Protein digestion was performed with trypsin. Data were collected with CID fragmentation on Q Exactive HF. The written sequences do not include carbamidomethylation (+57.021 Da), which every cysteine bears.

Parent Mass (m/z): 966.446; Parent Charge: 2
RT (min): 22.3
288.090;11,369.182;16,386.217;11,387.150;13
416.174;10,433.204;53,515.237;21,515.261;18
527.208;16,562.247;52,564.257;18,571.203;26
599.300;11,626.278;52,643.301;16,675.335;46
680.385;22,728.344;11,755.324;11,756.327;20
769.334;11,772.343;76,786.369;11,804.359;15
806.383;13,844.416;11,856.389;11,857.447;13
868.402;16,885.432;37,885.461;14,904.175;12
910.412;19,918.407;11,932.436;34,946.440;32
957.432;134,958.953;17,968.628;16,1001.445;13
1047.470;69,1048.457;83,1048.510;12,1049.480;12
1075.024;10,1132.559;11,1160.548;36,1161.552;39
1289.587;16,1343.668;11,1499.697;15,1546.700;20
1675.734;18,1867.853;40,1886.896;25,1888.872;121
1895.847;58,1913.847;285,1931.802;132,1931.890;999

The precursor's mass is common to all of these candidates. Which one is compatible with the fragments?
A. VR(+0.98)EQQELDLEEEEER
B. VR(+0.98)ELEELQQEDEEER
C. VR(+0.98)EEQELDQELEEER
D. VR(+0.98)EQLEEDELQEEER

Choice C, VR(+0.98)EEQELDQELEEER. Matching b and y ions: 6 for A, 5 for B, 15 for C and 8 for D.

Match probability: 90%
Ions assigned:
b3-NH3: 369.182
internal EEQ: 387.150
y3-NH3: 416.174
y3: 433.204
b4: 515.237
y4: 562.247
b5-NH3: 626.278
b5: 643.301
y5: 675.335
b6-NH3: 755.324
b6: 772.343
y6-H2O: 786.369
y6: 804.359
b7-NH3: 868.402
b7: 885.432
y7: 932.436
parent-H2O^2: 957.432
y8: 1047.470
y9: 1160.548
y9 13C: 1161.552
y10: 1289.587
b12: 1499.697
y12: 1546.700
y13: 1675.734
parent: 1931.890